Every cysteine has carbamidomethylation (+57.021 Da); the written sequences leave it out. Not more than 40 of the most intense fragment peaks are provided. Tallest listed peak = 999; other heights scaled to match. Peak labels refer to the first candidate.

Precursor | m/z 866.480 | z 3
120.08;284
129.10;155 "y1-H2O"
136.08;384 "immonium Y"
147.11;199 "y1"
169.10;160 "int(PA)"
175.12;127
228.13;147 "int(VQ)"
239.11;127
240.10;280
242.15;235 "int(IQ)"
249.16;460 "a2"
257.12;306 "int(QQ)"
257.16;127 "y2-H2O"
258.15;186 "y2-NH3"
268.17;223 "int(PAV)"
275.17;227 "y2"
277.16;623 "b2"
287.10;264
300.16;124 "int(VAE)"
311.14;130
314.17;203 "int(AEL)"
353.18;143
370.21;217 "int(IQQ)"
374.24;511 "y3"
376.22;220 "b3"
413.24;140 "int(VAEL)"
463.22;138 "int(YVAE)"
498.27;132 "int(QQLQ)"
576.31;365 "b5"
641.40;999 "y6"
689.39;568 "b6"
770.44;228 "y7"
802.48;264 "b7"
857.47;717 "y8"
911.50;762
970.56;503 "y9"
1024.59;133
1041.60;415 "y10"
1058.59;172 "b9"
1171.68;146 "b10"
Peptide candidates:
1. IYVAELIQQLQQQALSEPAVVQK via the M+1 peak (prob. 55%)
2. IYVAELIQQLQ[+0.9840]QQALSEPAVVQK (prob. 15%)
3. IYVAELIQQLQQ[+0.9840]QALSEPAVVQK (prob. 15%)
4. IYVAELIQQLQQQ[+0.9840]ALSEPAVVQK (prob. 5%)
Source protein: Large ribosomal subunit protein bL28m (MRPL28, Q13084) | Location: 229-251 | Organism: Homo sapiens

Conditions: Taxon: Homo sapiens. Sample details: run type: fraction series; strain: HEK293; material: cells; dose: 250 µg peptide; fraction: 03. Cleavage enzyme: trypsin. Fragmentation method: HCD.